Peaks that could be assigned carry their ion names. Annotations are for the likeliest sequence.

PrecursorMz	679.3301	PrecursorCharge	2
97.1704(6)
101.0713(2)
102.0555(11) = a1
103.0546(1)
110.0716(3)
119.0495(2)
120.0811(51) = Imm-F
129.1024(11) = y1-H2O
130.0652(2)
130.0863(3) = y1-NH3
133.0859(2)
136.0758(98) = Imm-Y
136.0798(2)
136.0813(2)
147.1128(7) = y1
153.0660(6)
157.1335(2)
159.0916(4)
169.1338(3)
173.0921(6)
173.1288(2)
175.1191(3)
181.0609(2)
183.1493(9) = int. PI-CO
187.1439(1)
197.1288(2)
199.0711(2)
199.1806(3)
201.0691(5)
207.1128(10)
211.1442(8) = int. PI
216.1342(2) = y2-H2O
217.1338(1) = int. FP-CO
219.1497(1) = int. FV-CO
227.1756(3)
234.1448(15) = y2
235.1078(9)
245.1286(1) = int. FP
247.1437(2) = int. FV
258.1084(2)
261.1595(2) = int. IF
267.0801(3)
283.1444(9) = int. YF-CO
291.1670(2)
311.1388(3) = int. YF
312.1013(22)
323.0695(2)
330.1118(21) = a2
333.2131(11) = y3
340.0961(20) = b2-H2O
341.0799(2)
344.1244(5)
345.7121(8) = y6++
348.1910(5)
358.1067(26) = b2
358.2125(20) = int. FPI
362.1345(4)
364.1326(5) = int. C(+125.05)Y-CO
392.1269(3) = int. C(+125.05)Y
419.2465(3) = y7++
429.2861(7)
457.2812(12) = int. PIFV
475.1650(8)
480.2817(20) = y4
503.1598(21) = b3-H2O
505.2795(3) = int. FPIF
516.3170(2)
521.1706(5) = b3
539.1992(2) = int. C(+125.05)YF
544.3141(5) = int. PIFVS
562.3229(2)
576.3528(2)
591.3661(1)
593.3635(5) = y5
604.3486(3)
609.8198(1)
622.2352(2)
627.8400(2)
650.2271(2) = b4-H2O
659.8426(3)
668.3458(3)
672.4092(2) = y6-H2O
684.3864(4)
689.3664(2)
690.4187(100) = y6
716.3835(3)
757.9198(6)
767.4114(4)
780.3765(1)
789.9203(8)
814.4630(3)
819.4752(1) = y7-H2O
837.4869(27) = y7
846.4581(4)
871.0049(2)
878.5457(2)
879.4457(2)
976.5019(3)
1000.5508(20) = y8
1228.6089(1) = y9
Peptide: EC(+125.05)YFPIFVSK (0.99)
Modifications: N-ethylmaleimide on C2; Molecular formula: C66H92N12O17S; Monoisotopic mass: 1356.6424 Da; Mass error: +2.4 ppm; Intensity explained: 74%; Bonds covered: 9 of 9; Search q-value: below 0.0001; Residues the ladder does not order: none

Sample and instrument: This sample is of Drosophila melanogaster origin. Sample conditions: strain: S2R+; material: cells; genotype: control knockdown (lacZ dsRNA). For digestion, trypsin was used. Data were collected with HCD fragmentation on Q Exactive Plus.